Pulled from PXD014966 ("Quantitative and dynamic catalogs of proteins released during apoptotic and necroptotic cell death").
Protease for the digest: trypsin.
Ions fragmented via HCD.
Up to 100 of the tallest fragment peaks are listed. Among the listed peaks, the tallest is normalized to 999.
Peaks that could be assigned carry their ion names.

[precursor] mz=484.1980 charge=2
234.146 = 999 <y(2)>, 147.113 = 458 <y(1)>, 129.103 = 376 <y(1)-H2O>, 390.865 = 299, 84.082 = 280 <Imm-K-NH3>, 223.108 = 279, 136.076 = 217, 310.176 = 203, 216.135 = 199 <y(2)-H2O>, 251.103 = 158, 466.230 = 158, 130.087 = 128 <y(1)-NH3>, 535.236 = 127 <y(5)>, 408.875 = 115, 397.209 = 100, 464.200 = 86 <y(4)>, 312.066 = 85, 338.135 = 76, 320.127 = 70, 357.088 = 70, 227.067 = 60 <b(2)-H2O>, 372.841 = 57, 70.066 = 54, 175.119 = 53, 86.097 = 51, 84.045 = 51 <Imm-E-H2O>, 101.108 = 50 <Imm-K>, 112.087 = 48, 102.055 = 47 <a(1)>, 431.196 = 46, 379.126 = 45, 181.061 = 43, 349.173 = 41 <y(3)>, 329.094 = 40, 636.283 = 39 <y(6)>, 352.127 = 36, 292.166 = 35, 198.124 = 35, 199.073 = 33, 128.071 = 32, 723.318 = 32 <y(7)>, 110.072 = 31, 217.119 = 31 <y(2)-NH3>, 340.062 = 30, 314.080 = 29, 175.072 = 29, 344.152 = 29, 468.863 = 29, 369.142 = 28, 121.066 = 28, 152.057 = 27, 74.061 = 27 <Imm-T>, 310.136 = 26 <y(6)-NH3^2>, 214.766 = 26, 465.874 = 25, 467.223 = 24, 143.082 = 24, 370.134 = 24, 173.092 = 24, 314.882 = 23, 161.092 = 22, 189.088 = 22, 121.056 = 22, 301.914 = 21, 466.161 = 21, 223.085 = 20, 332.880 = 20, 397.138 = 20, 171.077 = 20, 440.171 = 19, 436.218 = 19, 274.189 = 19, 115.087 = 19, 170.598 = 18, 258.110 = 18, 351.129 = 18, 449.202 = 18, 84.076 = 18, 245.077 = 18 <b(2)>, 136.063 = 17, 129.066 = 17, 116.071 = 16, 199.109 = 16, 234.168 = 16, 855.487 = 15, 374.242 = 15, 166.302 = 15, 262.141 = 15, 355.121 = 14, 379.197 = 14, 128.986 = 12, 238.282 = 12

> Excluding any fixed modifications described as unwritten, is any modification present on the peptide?
No modification to report.

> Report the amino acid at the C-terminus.
Lysine [K].

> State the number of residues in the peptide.
9 residues long.

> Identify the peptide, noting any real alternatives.
EDSTADDSK
Match probability: 99%